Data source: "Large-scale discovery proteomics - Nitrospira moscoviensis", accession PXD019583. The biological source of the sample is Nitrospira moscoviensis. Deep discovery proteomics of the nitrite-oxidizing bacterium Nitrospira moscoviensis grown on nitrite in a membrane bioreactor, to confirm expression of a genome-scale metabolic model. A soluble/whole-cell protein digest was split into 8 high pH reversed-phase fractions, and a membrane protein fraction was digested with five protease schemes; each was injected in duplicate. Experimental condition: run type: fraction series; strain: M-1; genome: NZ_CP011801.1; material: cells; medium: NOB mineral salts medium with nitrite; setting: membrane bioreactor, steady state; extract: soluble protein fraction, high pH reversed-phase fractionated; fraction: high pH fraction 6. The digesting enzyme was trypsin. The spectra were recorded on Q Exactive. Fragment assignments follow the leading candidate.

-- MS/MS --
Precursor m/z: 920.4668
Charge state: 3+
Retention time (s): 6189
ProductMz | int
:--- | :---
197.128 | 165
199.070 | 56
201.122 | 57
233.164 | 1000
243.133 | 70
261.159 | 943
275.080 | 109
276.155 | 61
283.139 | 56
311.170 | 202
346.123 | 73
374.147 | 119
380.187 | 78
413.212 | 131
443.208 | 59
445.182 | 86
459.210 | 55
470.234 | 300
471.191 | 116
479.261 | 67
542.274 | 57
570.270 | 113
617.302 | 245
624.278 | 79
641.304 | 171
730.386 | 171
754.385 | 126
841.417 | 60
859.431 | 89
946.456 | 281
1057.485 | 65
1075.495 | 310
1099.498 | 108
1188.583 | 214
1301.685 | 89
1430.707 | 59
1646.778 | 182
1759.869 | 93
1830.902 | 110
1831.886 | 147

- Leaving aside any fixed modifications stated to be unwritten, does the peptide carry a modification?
  Yes, record carbamidomethylation on C7.

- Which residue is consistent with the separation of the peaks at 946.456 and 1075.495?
  Here the gap is 129.039, a match for glutamate (E) with its residue mass of 129.043.

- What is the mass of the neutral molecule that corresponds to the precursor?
  That works out to 2758.379 Da: (m/z − 1.00728) × 3.

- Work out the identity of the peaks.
  * 276.16 = y2 +EK
* 413.21 = y3 +H
* 470.23 = y4 +G
* 617.30 = y5 +F
* 730.39 = y6 +L
* 859.43 = y7 +E
* 946.46 = y8 +S
* 1075.50 = y9 +E
* 1188.58 = y10 +L
* 1430.71 = y12 +EL
* 1646.78 = y14 +SE
* 1759.87 = y15 +L
* 1830.90 = y16 +A
* 261.16 = b2 +LF
* 841.42 = y7-H2O
* 1057.49 = y9-H2O
* 233.16 = a2
* 197.13 = int. VP
* 201.12 = int. LS
* 243.13 = int. EL
* 275.08 = int. NC[Carbamidomethyl]
* 311.17 = int. PVN
* 346.12 = int. SEE
* 374.15 = int. VNC[Carbamidomethyl]
* 445.18 = int. NC[Carbamidomethyl]VA
* 459.21 = int. LSEE
* 570.27 = int. PVNC[Carbamidomethyl]V
* 641.30 = int. PVNC[Carbamidomethyl]VA

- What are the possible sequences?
  LFVPVNC[Carbamidomethyl]VALSEELLESELFGHEK, probability 99%

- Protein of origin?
  Acetoacetate metabolism regulatory protein AtoC (atoC, A0A0K2GID8), residues 192 to 215.

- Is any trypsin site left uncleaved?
  Count: 0.

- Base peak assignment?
  At m/z 233.164: a2, corresponding to the first 2 residues (LF), charge 1+, minus CO.

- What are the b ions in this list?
  b2.